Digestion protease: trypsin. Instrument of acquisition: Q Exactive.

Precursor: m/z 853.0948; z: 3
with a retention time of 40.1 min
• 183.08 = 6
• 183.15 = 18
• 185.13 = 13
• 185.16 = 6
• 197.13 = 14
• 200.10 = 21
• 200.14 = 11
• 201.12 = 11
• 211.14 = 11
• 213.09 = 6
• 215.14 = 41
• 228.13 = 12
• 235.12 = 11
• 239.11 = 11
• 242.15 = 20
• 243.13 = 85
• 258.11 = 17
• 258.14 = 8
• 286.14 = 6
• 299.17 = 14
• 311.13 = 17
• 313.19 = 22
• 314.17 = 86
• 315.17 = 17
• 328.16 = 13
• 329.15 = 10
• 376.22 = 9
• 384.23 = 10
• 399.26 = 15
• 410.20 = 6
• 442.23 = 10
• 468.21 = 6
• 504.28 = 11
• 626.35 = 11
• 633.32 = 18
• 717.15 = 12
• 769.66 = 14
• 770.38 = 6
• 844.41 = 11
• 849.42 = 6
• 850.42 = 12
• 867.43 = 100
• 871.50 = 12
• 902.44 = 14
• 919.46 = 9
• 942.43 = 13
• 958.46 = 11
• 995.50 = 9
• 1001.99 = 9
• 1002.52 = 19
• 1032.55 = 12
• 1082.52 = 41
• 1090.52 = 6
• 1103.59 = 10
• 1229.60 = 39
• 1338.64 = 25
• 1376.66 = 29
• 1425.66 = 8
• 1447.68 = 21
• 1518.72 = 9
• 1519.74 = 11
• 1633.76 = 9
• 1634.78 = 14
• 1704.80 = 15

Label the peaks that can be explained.
y3 (376.22), y4 (504.28), y5 (633.32), y6 (770.38), y7 (867.43), y8 (995.50), y9 (1082.52), y10 (1229.60), y11 (1376.66), y12 (1447.68), y13 (1518.72), y14 (1633.76), y15 (1704.80), y16(2+) (902.44), y18(2+) (1001.99), b2 (243.13), b3 (314.17), b6 (626.35), y2-17 (258.14), y7-18 (849.42), a2 (215.14), internal AL (185.13), internal QA (200.10), internal QV-28 (200.14), internal QV (228.13), internal PH (235.12), internal LQ (242.15), internal EQ (258.11), internal VAD (286.14), internal AQV (299.17), internal ALQ (313.19), internal QAQ (328.16), internal ADAA (329.15), internal ALQA (384.23), internal EALQ (442.23)

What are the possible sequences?
LEALQAQVADAAFFSQPHEQTQK
ID confidence: almost certain, 99%

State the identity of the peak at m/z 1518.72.
The ion y13 gives the peak at m/z 1518.72; it corresponds to the last 13 residues (AAFFSQPHEQTQK), charge 1+.